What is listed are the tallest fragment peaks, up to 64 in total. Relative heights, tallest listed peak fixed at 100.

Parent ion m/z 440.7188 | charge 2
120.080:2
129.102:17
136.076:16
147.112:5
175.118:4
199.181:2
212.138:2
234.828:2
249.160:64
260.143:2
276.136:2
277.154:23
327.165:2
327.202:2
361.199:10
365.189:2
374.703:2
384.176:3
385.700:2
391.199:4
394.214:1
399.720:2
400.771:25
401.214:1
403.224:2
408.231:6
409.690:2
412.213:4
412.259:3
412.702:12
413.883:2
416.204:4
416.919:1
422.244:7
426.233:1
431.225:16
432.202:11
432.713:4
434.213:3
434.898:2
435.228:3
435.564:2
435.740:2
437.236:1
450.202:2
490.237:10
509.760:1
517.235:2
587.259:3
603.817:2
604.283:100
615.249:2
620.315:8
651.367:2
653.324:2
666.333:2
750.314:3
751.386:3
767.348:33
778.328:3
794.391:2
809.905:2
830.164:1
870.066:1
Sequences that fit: {"LYNEWR": 0.95}
Chemical formula: C41H57N11O11; Precursor mass error: -1.0 ppm; Cleavages seen: 5 of 5; Precursor neutral mass: 879.423 Da; Order taken from the database: none
Matched peaks: 175.118 y1+, 361.199 y2+, 490.237 y3+, 604.283 y4+, 767.348 y5+, 384.176 y5++, 277.154 b2+, 391.199 b3+, 587.259 y4-NH3+, 750.314 y5-NH3+, 249.160 a2+, 432.202 parent-NH3++, 136.076 imm(Y)

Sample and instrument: Experimental condition: run type: standard. The method of fragmentation was HCD. Source: synthetic peptides.